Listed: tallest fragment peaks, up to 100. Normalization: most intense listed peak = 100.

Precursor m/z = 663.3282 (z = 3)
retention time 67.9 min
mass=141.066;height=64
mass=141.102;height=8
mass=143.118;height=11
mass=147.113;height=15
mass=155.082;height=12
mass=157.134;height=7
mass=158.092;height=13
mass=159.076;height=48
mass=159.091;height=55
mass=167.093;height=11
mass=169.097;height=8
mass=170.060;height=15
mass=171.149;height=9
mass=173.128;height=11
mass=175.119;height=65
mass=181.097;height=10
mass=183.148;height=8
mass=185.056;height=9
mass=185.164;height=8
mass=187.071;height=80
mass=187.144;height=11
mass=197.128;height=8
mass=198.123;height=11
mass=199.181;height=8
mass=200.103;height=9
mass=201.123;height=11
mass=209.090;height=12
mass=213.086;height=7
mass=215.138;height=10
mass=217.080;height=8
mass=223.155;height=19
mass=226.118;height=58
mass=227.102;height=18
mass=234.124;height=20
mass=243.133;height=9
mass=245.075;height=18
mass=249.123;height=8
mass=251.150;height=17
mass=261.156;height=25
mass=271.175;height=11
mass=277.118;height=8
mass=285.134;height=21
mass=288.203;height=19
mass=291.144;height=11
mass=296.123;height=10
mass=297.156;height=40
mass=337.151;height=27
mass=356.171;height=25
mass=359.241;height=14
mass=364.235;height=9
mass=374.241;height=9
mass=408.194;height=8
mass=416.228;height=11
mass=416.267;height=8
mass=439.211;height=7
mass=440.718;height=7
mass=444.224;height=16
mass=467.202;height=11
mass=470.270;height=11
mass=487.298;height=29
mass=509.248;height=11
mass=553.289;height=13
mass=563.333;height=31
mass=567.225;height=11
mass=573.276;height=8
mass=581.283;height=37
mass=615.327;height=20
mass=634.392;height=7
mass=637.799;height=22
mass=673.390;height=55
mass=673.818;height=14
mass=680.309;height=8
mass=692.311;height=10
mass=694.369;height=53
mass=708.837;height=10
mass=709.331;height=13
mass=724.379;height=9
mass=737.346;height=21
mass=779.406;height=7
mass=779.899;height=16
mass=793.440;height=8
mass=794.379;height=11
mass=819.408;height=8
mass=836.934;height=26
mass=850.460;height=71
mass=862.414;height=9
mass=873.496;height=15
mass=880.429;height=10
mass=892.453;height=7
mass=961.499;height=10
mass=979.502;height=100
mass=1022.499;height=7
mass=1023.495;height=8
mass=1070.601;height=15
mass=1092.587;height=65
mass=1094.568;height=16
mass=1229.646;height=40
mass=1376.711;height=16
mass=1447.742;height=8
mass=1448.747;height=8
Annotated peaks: y1 +R (175.119), y2 +I (288.203), y4 +FQ (563.333), y5 +M (694.369), y6 +V (793.440), y7 +G (850.460), y8 +E (979.502), y9 +I (1092.587), y10 +H (1229.646), y10++ (615.327), y11 +F (1376.711), y12 +A (1447.742), y12++ (724.379), y14++ +PQ (836.934), b2 +AD (187.071), y1-NH3 (158.092), y2-NH3 (271.175), y8-H2O (961.499), y13-H2O++ (779.406), y13-NH3++ (779.899), y15-H2O++ (892.453), a2 (159.076), internal-PQA (297.156), internal-AFH (356.171), internal-PQAF (444.224), internal-PQAFH (581.283), y12 M+1 (1448.747)
Ranked matches:
- ADEPQAFHIEGVMFQIR, near certain, 99%
PTMs: none
Molecular formula: C89H134N24O26S
Monoisotopic mass: 1986.9622 Da
Precursor mass error: +0.3 ppm
From protein: Cell division protein FtsP (ftsP, P26648)
Position in protein: 390-406
Organism: Escherichia coli
Measured neutral mass: 1986.963 Da
Order not fixed by the main ion series: A1-D2, P4-Q5, F14-Q15

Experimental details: Source organism: Escherichia coli. Enzyme used for proteolysis: trypsin. Mass spectrometer: Q Exactive. Fragmentation method: HCD.